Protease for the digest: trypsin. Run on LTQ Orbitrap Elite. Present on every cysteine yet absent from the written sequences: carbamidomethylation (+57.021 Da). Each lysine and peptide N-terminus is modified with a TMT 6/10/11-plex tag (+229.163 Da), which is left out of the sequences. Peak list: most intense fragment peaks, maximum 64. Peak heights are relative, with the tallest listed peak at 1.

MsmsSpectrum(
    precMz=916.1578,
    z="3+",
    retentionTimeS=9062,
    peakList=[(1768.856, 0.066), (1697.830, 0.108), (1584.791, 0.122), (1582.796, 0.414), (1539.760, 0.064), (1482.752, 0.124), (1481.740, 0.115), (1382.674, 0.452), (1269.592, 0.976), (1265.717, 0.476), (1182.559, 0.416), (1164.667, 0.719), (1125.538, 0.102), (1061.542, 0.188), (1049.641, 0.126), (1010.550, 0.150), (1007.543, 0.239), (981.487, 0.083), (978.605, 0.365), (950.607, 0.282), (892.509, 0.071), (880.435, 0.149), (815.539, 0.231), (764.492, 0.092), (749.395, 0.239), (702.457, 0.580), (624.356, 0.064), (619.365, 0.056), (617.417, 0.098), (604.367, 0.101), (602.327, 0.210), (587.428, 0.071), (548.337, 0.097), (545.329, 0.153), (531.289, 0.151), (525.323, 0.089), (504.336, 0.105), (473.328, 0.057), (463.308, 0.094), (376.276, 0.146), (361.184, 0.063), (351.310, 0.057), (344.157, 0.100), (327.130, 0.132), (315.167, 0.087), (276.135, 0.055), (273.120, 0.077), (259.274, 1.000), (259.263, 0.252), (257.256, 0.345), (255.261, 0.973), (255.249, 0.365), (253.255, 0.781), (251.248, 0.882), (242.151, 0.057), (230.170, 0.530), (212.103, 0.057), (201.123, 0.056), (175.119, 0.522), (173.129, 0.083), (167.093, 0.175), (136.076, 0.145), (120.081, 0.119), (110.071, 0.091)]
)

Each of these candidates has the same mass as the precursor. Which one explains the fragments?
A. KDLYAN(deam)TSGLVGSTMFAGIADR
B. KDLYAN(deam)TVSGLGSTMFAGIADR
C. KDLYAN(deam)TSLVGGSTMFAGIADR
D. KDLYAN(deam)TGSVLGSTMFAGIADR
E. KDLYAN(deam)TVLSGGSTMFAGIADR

E
Tally of matched b and y ions: 20 for A, 21 for B, 21 for C, 20 for D and 23 for E.

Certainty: very high, 99%
Fragment matches:
- 120.081: immonium F
- 136.076: immonium Y
- 173.129: int(TV-CO)
- 175.119: y1
- 201.123: int(TV)
- 230.170: cleaved tag
- 242.151: int(AGI)
- 273.120: y2-NH3
- 276.135: int(FAG)
- 315.167: int(LSGG)
- 344.157: y3-NH3
- 361.184: y3
- 525.323: b5 2+
- 531.289: y5
- 587.428: b1
- 602.327: y6
- 624.356: b7-H2O 2+
- 702.457: b2
- 749.395: y7
- 815.539: b3
- 880.435: y8
- 950.607: a4
- 978.605: b4
- 981.487: y9
- 1049.641: b5
- 1125.538: y11
- 1164.667: b6
- 1182.559: y12
- 1265.717: b7
- 1269.592: y13
- 1382.674: y14
- 1481.740: y15
- 1482.752: y15 iso1
- 1582.796: y16
- 1697.830: y17
- 1768.856: y18